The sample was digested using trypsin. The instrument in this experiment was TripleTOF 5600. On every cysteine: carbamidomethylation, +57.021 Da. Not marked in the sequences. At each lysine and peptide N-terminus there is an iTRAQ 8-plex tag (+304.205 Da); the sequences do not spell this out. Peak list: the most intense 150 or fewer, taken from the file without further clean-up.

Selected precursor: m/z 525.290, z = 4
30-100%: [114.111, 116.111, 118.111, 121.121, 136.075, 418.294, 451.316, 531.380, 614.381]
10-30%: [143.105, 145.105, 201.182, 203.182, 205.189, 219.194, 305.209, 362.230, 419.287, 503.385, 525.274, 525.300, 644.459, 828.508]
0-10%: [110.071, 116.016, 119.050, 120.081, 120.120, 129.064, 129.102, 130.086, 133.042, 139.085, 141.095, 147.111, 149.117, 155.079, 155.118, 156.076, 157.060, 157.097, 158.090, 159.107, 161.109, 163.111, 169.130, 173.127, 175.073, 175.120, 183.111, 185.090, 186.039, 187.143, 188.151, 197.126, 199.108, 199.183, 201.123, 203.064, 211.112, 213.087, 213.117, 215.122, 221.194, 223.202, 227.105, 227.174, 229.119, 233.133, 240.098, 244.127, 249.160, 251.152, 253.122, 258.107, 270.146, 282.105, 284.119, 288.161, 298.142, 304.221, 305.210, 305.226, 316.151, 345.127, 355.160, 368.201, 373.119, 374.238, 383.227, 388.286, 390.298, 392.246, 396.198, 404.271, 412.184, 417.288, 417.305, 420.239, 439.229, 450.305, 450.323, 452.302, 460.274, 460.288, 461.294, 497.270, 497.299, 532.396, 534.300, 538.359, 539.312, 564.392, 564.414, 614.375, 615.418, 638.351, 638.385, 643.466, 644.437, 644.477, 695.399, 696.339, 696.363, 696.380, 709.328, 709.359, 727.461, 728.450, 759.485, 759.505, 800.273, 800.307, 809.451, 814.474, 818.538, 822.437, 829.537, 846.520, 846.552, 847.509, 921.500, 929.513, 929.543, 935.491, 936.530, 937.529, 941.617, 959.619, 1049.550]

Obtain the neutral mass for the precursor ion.
By the relation M = (m/z − 1.00728) × 4, M is 2097.131 Da.

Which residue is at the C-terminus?
Residue: lysine (K).

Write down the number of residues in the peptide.
It has 13 residues.

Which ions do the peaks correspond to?
y1 +K at 451.32; y2 +L at 564.39; y4++ +DC at 420.24; b1 +G at 362.23; b3 +YL at 638.39; b4 +G at 695.40; b6 +PE at 921.50; b7 +Q at 1049.55; y4-NH3 at 822.44; a2 at 497.30; imm(C(cam)) at 133.04; imm(Y) at 136.08; intact tag at 305.21; tag reporter at 114.11; tag reporter at 116.11; tag reporter at 118.11; tag reporter at 120.12; tag reporter at 121.12

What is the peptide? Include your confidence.
GYLGPEQLPDCLK (confidence 99%)
Probably co-isolated: ILIDSIYK, charge 3, m/z 525.00; its peaks: b2 at 531.38; y2 at 614.38; b3 at 644.46; y3 at 727.46; b4 at 759.49; b5 at 846.52; y5 at 929.51